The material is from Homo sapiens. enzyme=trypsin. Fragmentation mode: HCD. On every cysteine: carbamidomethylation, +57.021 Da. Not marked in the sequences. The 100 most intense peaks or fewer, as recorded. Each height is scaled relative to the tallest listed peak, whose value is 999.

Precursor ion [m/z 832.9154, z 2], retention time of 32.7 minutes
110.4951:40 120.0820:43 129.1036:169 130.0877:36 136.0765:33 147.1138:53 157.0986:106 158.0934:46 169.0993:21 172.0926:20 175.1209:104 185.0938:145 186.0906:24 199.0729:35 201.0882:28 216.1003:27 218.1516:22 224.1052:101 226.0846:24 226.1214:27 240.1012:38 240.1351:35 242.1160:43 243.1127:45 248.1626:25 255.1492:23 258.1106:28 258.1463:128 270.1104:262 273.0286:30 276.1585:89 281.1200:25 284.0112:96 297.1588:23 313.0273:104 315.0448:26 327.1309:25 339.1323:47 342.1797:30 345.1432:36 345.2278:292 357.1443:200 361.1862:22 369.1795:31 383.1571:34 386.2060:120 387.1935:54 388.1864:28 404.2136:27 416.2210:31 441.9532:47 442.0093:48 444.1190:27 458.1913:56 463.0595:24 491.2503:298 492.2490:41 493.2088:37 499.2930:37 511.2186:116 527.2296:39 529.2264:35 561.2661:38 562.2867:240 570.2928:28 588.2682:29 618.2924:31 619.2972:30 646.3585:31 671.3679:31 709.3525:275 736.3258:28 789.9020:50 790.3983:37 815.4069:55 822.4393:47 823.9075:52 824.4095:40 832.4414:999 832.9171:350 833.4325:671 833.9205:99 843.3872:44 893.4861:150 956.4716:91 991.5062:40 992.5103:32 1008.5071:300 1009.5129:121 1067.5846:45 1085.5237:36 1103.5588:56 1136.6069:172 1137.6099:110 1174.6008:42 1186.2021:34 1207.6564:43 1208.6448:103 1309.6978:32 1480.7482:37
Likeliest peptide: SPGDTAKDALFASQEK (99%)
Modified residues: none; Monoisotopic mass: 1663.8053 Da; Explained intensity: 53%; Bond coverage: 14 of 15; Observed mass: 1663.816 Da
Annotation:
147.11 y1
276.16 y2
404.21 y3
491.25 y4
562.29 y5
709.35 y6
822.44 y7
893.49 y8
1008.51 y9
1136.61 y10
1207.66 y11
1480.75 y14
185.09 b2
242.12 b3
357.14 b4
458.19 b5
529.23 b6
843.39 b9
956.47 b10
1103.56 b11
1174.60 b12
129.10 y1-H2O
130.09 y1-NH3
258.15 y2-H2O
386.21 y3-H2O
387.19 y3-NH3
224.11 b3-H2O
339.13 b4-H2O
511.22 b6-H2O
1085.52 b11-H2O
157.10 a2
823.91 p-H2O++
832.92 p++
216.10 internal SQ
240.10 internal QE-H2O
258.11 internal QE
270.11 internal PGD
327.13 internal SQE-H2O
345.14 internal SQE
570.29 internal PGDTAK
120.08 imm(F)
492.25 y4 M+1
824.41 p-H2O++ M+1
1009.51 y9 M+1
1137.61 y10 M+1